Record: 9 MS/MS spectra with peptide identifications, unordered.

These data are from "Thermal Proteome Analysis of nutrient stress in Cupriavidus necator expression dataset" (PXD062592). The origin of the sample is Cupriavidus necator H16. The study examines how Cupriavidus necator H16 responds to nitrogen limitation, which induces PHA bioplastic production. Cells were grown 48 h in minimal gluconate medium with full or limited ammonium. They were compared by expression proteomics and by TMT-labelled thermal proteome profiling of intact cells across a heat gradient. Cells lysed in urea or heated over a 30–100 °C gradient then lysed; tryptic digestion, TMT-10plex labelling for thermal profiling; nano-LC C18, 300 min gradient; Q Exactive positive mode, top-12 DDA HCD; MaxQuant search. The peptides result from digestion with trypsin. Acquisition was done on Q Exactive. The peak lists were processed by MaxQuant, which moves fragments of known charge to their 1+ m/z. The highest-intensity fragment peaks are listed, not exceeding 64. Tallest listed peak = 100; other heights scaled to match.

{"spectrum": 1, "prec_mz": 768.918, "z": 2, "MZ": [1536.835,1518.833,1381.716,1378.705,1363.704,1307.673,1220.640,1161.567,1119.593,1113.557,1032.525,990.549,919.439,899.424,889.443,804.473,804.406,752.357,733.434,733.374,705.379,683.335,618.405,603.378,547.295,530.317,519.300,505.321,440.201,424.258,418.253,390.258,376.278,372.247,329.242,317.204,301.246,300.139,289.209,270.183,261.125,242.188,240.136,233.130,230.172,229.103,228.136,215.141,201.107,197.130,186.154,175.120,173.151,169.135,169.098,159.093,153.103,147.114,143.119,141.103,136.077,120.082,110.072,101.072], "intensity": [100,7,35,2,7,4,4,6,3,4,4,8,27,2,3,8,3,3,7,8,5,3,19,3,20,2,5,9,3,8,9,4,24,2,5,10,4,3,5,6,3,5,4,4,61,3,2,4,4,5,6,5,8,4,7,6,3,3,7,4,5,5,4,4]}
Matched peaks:
Imm-W	159.093
intact tag	230.172
a1	289.209
b1	317.204
y1	376.278
a2	390.258
b2	418.253
y2	505.321
a3	519.300
b3	547.295
y3	618.405
a4	705.379
b4	733.374
y4	733.434
b5	804.406
y5	804.473
b6	919.439
y6	990.549
b7	1032.525
y7	1119.593
b8	1161.567
y8	1220.640
prec	1536.835
Possible sequences:
* (+229.16)-STEWADIEK(+229.16) (99%)
Calculated monoisotopic mass: 1535.8237 Da | Bonds covered: 8 of 8 | Observed mass: 1535.821 Da | Order not shown by the fragments: none

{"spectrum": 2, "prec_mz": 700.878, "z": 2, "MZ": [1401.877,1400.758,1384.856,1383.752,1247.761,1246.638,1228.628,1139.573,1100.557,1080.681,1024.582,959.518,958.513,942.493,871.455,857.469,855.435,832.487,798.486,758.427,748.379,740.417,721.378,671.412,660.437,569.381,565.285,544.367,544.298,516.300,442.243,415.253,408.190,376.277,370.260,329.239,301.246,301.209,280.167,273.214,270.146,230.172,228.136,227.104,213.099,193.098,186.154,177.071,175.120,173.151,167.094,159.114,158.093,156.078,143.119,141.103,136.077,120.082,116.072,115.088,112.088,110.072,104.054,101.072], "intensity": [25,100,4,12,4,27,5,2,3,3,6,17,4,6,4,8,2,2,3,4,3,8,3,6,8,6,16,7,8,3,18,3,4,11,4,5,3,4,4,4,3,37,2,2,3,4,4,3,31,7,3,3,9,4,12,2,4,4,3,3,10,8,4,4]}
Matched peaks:
Imm-M	104.054
Imm-R-NH3	112.088
y1-NH3	158.093
y1	175.120
intact tag	230.172
a1	273.214
b1	301.209
b2	415.253
y4-NH3	442.243
a3	516.300
b3	544.298
b5	740.417
y8	857.469
b6	871.455
b7	942.493
y10	1100.557
prec	1400.758
Possible sequences:
* (+229.16)-ANEPVMAVANR (99%)
Calculated monoisotopic mass: 1399.7445 Da | Bonds covered: 7 of 10 | Observed mass: 1399.741 Da | Order not shown by the fragments: P4-V5, V8-N10

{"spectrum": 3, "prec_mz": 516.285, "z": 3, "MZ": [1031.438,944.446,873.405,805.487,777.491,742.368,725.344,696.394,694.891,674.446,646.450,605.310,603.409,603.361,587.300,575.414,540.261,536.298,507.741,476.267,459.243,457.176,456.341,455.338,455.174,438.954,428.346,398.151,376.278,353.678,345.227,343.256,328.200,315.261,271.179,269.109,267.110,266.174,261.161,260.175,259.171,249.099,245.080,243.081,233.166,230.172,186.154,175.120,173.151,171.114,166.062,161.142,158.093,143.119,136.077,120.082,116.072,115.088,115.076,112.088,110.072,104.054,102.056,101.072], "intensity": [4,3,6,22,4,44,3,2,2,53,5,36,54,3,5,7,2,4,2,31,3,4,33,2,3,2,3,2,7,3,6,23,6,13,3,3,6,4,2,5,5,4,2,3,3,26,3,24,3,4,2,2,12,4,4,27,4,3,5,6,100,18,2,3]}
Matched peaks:
Imm-E	102.056
Imm-M	104.054
Imm-H	110.072
Imm-R-NH3	112.088
Imm-F	120.082
int GL-CO	143.119
y1-NH3	158.093
int GL	171.114
y1	175.120
intact tag	230.172
int LF-CO	233.166
int HE-H2O	249.099
int LF	261.161
int HE	267.110
int MH	269.109
y2-NH3	271.179
a1	315.261
y3-NH3	328.200
b1	343.256
y3	345.227
int MHE	398.151
a2	428.346
int HEMG	455.174
b2	456.341
y4-NH3	459.243
y4	476.267
b7(2+)	536.298
a3	575.414
y5-H2O	587.300
b3	603.409
y5	605.310
a4	646.450
b4	674.446
y6-NH3	725.344
y6	742.368
a5	777.491
b5	805.487
y7	873.405
y8	944.446
Possible sequences:
* (+229.16)-ILFAMHEMGLR (99%)
Calculated monoisotopic mass: 1545.8363 Da | Bonds covered: 9 of 10 | Observed mass: 1545.833 Da | Order not shown by the fragments: G9-L10

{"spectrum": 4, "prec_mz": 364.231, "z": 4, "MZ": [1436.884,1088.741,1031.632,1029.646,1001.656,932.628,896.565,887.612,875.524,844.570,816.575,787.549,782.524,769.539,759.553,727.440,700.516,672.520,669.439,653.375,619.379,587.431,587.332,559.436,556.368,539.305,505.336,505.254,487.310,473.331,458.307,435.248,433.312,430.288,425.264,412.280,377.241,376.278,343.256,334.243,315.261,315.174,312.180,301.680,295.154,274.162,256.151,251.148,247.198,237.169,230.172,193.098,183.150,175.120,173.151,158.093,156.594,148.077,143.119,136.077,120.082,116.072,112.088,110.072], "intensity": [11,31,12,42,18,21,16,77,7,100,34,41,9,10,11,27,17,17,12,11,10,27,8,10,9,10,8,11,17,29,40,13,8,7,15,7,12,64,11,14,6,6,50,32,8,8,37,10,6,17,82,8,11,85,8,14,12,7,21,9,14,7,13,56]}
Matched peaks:
Imm-H	110.072
Imm-R-NH3	112.088
y2(2+)	156.594
y1-NH3	158.093
y1	175.120
intact tag	230.172
y2-NH3	295.154
y2	312.180
y3	425.264
b5(2+)	458.307
y4	539.305
a1	559.436
b1	587.431
a2	672.520
b2	700.516
a3	759.553
b3-H2O	769.539
b3	787.549
a4	816.575
b4	844.570
a6	1001.656
b6	1029.646
Possible sequences:
* (+229.16)-K(+229.16)ISGANLHR (99%)
Calculated monoisotopic mass: 1452.8931 Da | Bonds covered: 8 of 8 | Observed mass: 1452.895 Da | Order not shown by the fragments: none

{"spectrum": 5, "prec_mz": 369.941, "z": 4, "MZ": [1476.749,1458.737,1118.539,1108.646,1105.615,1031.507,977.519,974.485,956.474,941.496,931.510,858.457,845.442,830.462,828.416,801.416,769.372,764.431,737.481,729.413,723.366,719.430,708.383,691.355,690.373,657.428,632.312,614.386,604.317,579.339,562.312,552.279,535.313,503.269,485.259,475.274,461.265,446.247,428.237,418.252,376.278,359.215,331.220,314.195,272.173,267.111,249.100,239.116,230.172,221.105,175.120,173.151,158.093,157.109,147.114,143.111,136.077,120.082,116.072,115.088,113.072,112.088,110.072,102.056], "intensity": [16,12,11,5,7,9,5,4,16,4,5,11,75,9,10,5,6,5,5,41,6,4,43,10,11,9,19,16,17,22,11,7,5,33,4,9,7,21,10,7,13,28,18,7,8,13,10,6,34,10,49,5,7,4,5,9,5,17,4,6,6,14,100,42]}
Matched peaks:
Imm-E	102.056
Imm-H	110.072
Imm-R-NH3	112.088
Imm-F	120.082
y1-H2O	157.109
y1-NH3	158.093
y1	175.120
intact tag	230.172
int EH-CO	239.116
int EH-H2O	249.100
int EH	267.111
y2-NH3	314.195
y2	331.220
b1	359.215
a2	418.252
b2-H2O	428.237
b2	446.247
y3-NH3	461.265
a3	475.274
b3-H2O	485.259
b3	503.269
y4-NH3	562.312
y4	579.339
a4	604.317
b4	632.312
y5-H2O	690.373
y5-NH3	691.355
y5	708.383
b5	769.372
y6-NH3	828.416
y6	845.442
y7-H2O	956.474
y7	974.485
y8	1031.507
y9	1118.539
prec	1476.749
Possible sequences:
* (+229.16)-ESGEHETFRR (99%)
Calculated monoisotopic mass: 1475.7320 Da | Bonds covered: 8 of 9 | Observed mass: 1475.735 Da | Order not shown by the fragments: T7-F8

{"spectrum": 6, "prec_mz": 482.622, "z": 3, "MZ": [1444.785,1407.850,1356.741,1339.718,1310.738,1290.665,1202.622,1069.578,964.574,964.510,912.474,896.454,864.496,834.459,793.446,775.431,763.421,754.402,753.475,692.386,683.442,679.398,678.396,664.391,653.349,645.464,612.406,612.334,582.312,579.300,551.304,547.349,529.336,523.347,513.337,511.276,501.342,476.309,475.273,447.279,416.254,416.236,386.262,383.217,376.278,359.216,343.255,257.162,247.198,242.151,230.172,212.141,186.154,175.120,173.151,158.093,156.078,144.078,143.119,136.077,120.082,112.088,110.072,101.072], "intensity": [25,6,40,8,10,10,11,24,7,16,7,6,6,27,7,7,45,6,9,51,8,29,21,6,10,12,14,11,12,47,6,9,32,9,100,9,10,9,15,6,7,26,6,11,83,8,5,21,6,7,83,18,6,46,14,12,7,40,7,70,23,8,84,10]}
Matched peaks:
Imm-H	110.072
Imm-Y	136.077
intact tag	230.172
int AAV	242.151
y1	376.278
b2	416.236
y2	513.337
a3	551.304
b3	579.300
y3	612.406
a4	664.391
y4	683.442
b4	692.386
b5	763.421
b6	834.459
Possible sequences:
* (+229.16)-ADYLAAVHK(+229.16) (99%)
Calculated monoisotopic mass: 1444.8444 Da | Bonds covered: 7 of 8 | Observed mass: 1444.844 Da | Order not shown by the fragments: A1-D2

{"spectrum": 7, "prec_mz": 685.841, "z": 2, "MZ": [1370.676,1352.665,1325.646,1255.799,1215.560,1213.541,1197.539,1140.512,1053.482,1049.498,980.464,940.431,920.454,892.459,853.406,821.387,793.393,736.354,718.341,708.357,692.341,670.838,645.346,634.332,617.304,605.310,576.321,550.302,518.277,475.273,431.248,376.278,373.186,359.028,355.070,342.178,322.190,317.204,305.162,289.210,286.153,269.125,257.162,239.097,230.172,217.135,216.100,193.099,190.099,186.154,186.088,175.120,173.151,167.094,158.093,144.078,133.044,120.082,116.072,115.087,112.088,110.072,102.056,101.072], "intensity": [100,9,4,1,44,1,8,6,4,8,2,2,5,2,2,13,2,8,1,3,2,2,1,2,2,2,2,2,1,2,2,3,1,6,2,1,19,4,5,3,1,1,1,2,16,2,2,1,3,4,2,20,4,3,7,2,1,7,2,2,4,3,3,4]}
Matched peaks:
Imm-E	102.056
Imm-R-NH3	112.088
Imm-F	120.082
y1-NH3	158.093
y1	175.120
intact tag	230.172
a1	289.210
y2-NH3	305.162
b1	317.204
y2	322.190
b2	431.248
b3	518.277
y4	550.302
b4	605.310
b5	692.341
a6	793.393
b6	821.387
y7	853.406
a7	892.459
b7	920.454
y8	940.431
b8	1049.498
prec	1370.676
Possible sequences:
* (+229.16)-SNSSSEVEFR (99%)
Calculated monoisotopic mass: 1369.6677 Da | Bonds covered: 9 of 9 | Observed mass: 1369.667 Da | Order not shown by the fragments: none

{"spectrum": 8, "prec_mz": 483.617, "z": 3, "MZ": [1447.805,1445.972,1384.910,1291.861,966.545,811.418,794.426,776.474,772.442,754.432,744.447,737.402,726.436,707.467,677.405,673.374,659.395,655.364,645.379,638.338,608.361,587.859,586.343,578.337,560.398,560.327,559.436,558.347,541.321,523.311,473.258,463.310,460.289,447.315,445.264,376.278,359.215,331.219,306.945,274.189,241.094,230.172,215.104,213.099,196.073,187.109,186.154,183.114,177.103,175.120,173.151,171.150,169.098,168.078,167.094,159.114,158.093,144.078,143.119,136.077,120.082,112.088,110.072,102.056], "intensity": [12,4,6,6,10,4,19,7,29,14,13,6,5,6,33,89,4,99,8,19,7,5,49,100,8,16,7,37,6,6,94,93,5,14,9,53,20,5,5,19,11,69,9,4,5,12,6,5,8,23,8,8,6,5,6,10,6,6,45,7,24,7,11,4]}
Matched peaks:
Imm-E	102.056
int SV-CO	159.114
int SV-H2O	169.098
int SV	187.109
int VD	215.104
intact tag	230.172
a1	331.219
b1	359.215
y1	376.278
a2	445.264
y2	463.310
b2	473.258
a3	558.347
y3-H2O	560.327
y3	578.337
b3	586.343
a4	645.379
b4-H2O	655.364
y4-H2O	659.395
b4	673.374
y4	677.405
a5	744.447
b5-H2O	754.432
b5	772.442
y5	776.474
Possible sequences:
* (+229.16)-ENISVVDSK(+229.16) (99%)
Calculated monoisotopic mass: 1447.8288 Da | Bonds covered: 8 of 8 | Observed mass: 1447.829 Da | Order not shown by the fragments: none

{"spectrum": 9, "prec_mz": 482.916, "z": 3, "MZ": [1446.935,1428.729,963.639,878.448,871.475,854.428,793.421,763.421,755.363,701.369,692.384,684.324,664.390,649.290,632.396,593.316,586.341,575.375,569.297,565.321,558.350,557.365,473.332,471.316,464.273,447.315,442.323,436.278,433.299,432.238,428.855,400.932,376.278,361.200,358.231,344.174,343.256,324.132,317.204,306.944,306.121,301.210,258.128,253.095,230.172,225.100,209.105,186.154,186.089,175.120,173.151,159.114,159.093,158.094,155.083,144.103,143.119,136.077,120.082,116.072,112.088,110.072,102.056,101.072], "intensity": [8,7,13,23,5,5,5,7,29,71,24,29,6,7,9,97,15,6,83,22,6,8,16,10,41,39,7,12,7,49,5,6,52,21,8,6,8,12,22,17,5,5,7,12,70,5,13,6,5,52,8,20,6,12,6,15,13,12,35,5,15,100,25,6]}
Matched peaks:
Imm-E	102.056
Imm-H	110.072
Imm-R-NH3	112.088
Imm-F	120.082
y1-NH3	158.094
Imm-W	159.093
y1	175.120
int HA	209.105
int DH-CO	225.100
intact tag	230.172
int DH	253.095
b1	317.204
int ADH	324.132
y2-NH3	344.174
y2	361.200
y3	432.238
a2	436.278
b2	464.273
a3	565.321
y4	569.297
b3	593.316
a4	664.390
y5	684.324
b4	692.384
y6	755.363
b5	763.421
y7	854.428
b6	878.448
Possible sequences:
* (+229.16)-SFEVADHAWR (99%)
Calculated monoisotopic mass: 1445.7255 Da | Bonds covered: 9 of 9 | Observed mass: 1445.726 Da | Order not shown by the fragments: none